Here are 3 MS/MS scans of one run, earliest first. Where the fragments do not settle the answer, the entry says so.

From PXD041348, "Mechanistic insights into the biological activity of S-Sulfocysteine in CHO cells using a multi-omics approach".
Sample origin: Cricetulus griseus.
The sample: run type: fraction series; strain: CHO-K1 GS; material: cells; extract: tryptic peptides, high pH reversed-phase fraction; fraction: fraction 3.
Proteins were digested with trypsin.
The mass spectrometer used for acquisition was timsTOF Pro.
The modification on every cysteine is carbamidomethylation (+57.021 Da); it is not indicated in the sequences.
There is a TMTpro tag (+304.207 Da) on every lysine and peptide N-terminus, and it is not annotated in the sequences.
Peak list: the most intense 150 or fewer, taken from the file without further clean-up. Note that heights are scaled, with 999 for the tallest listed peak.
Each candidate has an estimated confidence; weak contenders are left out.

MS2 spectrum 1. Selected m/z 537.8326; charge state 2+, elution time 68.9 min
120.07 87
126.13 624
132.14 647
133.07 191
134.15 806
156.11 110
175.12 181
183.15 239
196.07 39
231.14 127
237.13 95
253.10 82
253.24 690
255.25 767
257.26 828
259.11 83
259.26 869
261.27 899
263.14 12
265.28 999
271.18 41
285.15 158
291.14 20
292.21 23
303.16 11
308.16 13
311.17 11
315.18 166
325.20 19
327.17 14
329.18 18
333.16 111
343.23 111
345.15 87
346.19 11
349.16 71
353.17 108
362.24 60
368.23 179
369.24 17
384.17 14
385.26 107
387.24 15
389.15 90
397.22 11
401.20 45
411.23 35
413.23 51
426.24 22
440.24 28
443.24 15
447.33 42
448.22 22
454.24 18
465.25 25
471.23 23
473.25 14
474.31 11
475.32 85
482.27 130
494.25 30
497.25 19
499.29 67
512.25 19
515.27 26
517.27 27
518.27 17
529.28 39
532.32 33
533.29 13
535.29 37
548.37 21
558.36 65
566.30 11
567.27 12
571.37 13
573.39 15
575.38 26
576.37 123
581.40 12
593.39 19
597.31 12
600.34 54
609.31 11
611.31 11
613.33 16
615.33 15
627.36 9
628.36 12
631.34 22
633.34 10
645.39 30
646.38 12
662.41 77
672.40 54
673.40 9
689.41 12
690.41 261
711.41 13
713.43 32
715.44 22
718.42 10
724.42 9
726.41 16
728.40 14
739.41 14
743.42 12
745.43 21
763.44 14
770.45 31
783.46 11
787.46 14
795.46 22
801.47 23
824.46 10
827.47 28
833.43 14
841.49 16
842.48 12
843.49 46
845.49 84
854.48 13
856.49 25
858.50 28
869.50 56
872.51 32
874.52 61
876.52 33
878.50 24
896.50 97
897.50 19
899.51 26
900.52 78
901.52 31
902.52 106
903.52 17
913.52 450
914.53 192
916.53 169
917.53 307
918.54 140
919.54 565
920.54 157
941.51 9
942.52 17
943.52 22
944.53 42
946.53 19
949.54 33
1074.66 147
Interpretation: GLTNPIR 90%
Explained peaks:
reporter ion 126.13
reporter ion 132.14
reporter ion 134.15
y1 175.12
y2-17 271.18
b1 362.24
y3-17 368.23
y3 385.26
a2 447.33
b2 475.32
y4-17 482.27
y4 499.29
a3 548.37
b3-18 558.36
b3 576.37
y5 600.34
a4 662.41
b4-18 672.40
b4-18+i 673.40
b4 690.41
y6 713.43
b5 787.46
prec 1074.66

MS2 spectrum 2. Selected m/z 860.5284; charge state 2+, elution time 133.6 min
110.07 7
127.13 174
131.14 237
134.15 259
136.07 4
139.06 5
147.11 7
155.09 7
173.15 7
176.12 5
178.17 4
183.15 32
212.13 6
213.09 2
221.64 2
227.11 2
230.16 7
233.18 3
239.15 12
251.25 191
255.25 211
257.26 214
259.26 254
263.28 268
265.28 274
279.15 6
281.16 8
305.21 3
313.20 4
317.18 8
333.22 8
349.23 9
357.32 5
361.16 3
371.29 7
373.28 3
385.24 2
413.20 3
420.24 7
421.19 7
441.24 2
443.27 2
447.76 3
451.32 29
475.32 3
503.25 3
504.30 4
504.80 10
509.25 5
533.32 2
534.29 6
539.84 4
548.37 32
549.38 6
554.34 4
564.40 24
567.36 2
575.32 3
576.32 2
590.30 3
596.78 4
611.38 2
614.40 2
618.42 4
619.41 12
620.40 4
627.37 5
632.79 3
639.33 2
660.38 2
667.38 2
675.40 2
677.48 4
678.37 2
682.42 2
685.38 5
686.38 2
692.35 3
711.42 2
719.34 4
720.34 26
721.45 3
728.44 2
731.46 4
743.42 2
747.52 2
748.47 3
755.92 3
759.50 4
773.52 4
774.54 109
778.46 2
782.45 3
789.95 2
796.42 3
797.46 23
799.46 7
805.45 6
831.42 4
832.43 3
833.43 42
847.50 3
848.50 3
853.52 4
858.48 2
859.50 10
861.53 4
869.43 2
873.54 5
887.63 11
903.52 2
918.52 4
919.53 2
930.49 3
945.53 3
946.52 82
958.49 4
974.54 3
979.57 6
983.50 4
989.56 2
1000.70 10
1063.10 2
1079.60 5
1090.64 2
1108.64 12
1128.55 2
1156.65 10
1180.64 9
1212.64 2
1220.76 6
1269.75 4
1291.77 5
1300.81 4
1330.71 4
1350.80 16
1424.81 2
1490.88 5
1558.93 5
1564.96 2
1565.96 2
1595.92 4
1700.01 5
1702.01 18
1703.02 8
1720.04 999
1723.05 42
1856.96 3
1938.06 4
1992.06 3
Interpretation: DNGELLPILK 90%
Explained peaks:
reporter ion 127.13
reporter ion 131.14
reporter ion 134.15
b1 420.24
y1 451.32
b2 534.29
y2 564.40
y3 677.48
a4 692.35
b4 720.34
y4 774.54
b5 833.43
y5 887.63
a6 918.52
a6+i 919.53
b6 946.52
y6 1000.70
b8 1156.65
b9 1269.75
y9 1300.81
prec 1720.04

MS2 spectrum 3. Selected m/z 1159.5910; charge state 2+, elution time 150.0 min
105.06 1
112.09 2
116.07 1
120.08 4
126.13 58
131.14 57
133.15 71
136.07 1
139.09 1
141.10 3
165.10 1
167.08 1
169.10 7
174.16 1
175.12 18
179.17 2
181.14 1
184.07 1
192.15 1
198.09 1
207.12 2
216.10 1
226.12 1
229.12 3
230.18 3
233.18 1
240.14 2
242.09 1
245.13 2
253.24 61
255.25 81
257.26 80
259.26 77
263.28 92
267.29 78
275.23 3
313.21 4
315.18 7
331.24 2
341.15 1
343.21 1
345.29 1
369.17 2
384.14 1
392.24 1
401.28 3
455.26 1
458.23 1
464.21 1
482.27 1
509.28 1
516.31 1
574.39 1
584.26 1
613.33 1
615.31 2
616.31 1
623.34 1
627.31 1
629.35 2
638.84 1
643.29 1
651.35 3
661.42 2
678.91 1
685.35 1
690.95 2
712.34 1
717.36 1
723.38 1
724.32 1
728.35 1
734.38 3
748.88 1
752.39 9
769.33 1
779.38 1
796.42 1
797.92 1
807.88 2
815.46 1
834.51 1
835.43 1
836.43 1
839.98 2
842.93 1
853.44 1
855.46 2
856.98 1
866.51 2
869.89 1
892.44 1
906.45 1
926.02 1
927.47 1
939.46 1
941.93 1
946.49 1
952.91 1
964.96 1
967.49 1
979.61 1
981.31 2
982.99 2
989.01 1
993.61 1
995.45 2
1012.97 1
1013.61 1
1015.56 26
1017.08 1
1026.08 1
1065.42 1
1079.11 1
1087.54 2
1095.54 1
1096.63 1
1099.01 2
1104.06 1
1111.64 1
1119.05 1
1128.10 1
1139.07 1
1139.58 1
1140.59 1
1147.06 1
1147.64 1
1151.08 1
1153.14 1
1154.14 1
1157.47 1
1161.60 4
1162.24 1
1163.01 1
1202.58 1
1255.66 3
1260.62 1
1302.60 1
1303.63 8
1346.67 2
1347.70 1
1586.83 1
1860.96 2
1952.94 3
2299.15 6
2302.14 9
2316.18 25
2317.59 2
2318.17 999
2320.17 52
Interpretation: SQMTTSFTDPAISMDLLR 60%; another sequence or form 40%
Explained peaks:
imm R-17 112.09
imm F 120.08
reporter ion 126.13
reporter ion 131.14
reporter ion 133.15
y1 175.12
b1 392.24
y3 401.28
y4 516.31
a3 623.34
y5-18 629.35
b3 651.35
y6-17 717.36
y6 734.38
b4 752.39
b5-18 835.43
b5-18+i 836.43
b5 853.44
y9 1015.56
b7 1087.54
prec-17^2 1151.08
b9 1303.63
prec 2318.17